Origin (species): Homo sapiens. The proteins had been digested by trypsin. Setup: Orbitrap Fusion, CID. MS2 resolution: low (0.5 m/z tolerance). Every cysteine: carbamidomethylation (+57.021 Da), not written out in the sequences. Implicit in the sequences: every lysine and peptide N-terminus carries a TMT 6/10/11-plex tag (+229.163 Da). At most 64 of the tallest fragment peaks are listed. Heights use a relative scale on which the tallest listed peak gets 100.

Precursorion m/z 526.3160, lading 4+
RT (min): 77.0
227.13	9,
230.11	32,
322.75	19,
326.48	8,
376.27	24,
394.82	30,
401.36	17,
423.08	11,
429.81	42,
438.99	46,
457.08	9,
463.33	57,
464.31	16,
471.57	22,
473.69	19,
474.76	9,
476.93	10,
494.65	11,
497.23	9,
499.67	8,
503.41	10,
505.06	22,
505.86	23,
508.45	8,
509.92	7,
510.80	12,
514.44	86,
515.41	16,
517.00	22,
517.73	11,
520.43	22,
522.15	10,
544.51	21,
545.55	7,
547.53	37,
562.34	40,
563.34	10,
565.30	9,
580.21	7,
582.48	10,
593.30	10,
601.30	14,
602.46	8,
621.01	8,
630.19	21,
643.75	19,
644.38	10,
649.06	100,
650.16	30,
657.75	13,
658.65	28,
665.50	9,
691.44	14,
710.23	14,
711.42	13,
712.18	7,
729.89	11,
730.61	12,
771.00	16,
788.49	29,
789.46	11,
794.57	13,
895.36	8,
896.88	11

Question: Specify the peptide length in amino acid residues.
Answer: Peptide length = 12 residues.

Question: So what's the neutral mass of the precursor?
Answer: 2101.235 Da = 4 × (m/z − 1.00728).

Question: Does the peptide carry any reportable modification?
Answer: No reportable modification.

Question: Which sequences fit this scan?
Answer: {"REEAEKLPEVSK": "high"}

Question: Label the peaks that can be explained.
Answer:
- 322.75: b3 2+
- 376.27: y1
- 438.99: b7 3+
- 463.33: y2
- 464.31: y2 isotope
- 514.44: b9 3+
- 522.15: p-H2O 4+
- 547.53: b10 3+
- 562.34: y3
- 563.34: y3 isotope
- 601.30: b6 2+
- 621.01: y7-H2O 2+
- 630.19: y7 2+
- 644.38: b3
- 649.06: b7-H2O 2+
- 691.44: y4
- 729.89: y9 2+
- 771.00: b9 2+
- 788.49: y5
- 789.46: y5 isotope
- 794.57: y10 2+

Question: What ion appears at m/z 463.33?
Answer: The identity of the m/z 463.33 peak is y2: the last 2 residues (SK), charge 1+.